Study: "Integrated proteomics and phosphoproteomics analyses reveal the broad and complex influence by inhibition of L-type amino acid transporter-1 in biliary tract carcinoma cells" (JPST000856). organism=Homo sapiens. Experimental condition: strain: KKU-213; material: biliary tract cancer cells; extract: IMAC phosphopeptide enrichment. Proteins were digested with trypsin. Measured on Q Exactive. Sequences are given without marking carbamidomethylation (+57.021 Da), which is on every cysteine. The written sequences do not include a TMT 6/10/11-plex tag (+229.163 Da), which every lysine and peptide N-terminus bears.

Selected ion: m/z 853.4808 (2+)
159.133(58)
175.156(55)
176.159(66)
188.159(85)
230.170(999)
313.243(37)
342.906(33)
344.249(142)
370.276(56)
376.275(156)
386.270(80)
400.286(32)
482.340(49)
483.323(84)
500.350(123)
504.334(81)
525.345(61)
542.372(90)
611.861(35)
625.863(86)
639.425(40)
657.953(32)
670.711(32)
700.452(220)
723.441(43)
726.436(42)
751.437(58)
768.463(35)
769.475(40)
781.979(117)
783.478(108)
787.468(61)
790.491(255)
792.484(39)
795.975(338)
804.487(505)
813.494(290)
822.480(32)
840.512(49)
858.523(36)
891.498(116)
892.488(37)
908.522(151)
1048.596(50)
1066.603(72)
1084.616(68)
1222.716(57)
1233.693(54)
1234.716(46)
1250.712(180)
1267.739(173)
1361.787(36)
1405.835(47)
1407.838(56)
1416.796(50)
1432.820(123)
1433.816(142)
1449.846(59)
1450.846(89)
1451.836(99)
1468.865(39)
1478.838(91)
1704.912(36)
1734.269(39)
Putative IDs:
* RRPEAS[Phospho]PVQK (confidence 0.99)
Formula: C65[13C]8H127N20[15N]2O22P | Matched intensity: 41% | Species: Homo sapiens | Residues whose order the peaks leave open: A5-S6, P7-V8
Matched peaks:
- tag ion, 230.170
- y1, 376.275
- b1, 386.270
- y2, 504.334
- b2-NH3, 525.345
- b2, 542.372
- y9-H3PO4 2+, 611.861
- b3, 639.425
- y4, 700.452
- b4-NH3, 751.437
- b4, 768.463
- y5-H3PO4, 769.475
- precursor-H3PO4 2+, 804.487
- b5-NH3, 822.480
- y6-H3PO4, 840.512
- b6-H3PO4, 908.522
- y8-H3PO4, 1066.603
- y9-H3PO4, 1222.716